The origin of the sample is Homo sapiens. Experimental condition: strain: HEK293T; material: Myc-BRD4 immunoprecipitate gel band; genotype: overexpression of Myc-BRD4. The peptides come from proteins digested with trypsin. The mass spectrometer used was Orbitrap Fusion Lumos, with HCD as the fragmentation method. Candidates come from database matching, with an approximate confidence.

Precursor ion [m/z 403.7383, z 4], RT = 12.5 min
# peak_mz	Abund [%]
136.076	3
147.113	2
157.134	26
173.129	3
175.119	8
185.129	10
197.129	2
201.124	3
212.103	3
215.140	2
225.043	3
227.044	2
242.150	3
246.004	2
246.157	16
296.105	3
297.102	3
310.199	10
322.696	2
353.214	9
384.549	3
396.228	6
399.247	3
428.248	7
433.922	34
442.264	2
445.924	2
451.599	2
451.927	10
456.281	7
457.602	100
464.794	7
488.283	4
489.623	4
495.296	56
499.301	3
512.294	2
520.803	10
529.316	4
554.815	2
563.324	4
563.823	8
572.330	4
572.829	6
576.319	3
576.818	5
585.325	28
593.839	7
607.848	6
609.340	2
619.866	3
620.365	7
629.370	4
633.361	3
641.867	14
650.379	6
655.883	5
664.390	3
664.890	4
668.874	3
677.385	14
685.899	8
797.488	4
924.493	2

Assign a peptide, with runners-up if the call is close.
GALALEEKRRLEAR
Certainty: very strong, 99%

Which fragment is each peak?
457.602 = y11+++, 495.296 = y12+++, 433.922 = y10+++, 585.325 = y9-NH3++, 157.134 = internal AL-CO, 246.157 = y2, 677.385 = y11-NH3++, 641.867 = y10-NH3++, 185.129 = internal AL, 520.803 = y8-NH3++, 310.199 = y7+++, 353.214 = y8+++, 175.119 = y1, 685.899 = y11++, 456.281 = y7-NH3++, 593.839 = y9++, 464.794 = y7++, 650.379 = y10++, 396.228 = y9+++, 488.283 = y4, 529.316 = y8++, 242.150 = b3, 322.696 = y5++

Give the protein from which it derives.
Myosin-9 (MYH9, P35579), residues 1717 to 1730.

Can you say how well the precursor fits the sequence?
Theoretical m/z = 403.7377, thus error = +1.5 ppm.

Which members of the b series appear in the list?
b3.